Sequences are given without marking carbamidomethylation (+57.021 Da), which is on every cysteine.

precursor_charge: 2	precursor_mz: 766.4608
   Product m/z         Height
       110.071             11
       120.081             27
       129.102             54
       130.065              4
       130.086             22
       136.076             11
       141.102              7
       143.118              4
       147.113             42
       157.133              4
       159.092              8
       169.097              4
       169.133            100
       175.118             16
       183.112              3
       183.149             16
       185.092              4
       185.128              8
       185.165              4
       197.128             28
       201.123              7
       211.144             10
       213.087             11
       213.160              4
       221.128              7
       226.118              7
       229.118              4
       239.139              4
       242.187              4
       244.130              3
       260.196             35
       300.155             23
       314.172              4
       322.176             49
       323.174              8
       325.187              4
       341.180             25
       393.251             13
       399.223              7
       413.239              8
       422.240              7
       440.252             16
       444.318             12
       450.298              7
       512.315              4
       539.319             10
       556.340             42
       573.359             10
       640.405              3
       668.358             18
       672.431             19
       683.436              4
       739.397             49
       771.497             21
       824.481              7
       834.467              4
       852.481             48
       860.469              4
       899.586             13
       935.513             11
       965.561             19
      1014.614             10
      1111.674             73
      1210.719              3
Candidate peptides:
1. (pyro)-QIPVPDKVVEAILK, 99%
Mods: cyclisation to pyroglutamate on the N-terminus
Chemical formula: C72H122N16O20
Calculated mass: 1530.9021 Da
Cleavages seen: 10 of 13
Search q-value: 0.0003
Peak annotations: 129.102 y1-H2O; 130.086 y1-NH3; 147.113 y1; 197.128 a2; 242.187 y2-H2O; 260.196 y2; 300.155 VEA internal; 314.172 EAI internal; 322.176 b3; 341.180 PDK internal; 399.223 VVEA internal; 413.239 VEAI internal; 440.252 VPDK internal; 444.318 y4; 450.298 y8 2+; 539.319 PDKVV internal; 556.340 y10 2+; 573.359 y5; 668.358 PDKVVE internal; 672.431 y6; 771.497 y7; 899.586 y8; 1014.614 y9; 1111.674 y10

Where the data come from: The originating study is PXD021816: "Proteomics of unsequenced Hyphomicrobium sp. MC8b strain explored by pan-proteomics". Species sampled: Hyphomicrobium sp. MC8b. Conditions of this sample: strain: MC8b; material: cells; medium: mineral minimal medium; time: exponential phase; genome: PRJEB40967. Protease for the digest: trypsin. Measurements were performed with Q Exactive HF as the instrument.